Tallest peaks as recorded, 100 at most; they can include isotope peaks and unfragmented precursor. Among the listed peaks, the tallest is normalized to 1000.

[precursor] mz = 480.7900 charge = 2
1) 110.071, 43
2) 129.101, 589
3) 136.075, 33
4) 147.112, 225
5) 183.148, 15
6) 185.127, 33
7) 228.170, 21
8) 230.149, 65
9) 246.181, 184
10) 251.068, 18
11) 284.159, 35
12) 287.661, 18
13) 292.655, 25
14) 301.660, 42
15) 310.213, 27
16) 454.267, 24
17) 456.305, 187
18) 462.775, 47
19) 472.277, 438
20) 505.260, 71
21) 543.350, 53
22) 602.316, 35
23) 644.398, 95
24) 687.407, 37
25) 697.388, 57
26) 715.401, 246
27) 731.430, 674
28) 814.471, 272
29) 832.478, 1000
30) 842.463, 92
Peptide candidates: {"KTSTSPIVK": "99%"}
Molecular formula: C42H77N11O14
Explained intensity: 88%
Precursor neutral mass: 959.565 Da
Cleavage: one end was not made by the enzyme
Residues whose order the peaks leave open: none
Marked peaks: 832.478 y8, 731.430 y7, 129.101 y1-H2O, 472.277 precursor-NH3 2+, 814.471 b8, 715.401 b7, 147.112 y1, 246.181 y2, 644.398 y6, 505.260 b5, 230.149 b2, 697.388 b7-H2O, 543.350 y5, 301.660 b6 2+, 687.407 a7, 602.316 b6, 310.213 int PIV, 292.655 b6-H2O 2+, 228.170 y2-H2O

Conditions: The proteins underwent trypsin digestion. Instrument for these spectra: LTQ Orbitrap Elite.